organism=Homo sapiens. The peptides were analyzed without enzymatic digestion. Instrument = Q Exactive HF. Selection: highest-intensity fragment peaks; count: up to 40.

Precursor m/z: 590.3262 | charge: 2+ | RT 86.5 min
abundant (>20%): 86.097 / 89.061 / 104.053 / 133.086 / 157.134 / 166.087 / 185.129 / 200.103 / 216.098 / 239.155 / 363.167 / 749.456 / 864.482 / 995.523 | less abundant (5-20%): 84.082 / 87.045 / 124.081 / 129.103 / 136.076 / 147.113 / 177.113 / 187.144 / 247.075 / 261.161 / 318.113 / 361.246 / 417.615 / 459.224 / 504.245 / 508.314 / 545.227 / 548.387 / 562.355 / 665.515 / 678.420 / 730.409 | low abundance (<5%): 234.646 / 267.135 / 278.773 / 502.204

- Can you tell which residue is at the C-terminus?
  Lysine, K.

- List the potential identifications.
  AIMDAGIFITK
Match confidence: firm
Other possibilities: -

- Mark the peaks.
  [(147.113, "y1 +K"), (361.246, "y3 +IT"), (508.314, "y4 +F"), (678.420, "y6 +GI"), (749.456, "y7 +A"), (864.482, "y8 +D"), (995.523, "y9 +M"), (185.129, "b2 +AI"), (129.103, "y1-H2O"), (157.134, "a2"), (247.075, "MD internal"), (261.161, "IF internal"), (318.113, "MDA internal"), (84.082, "immonium K-NH3"), (86.097, "immonium L/I"), (104.053, "immonium M")]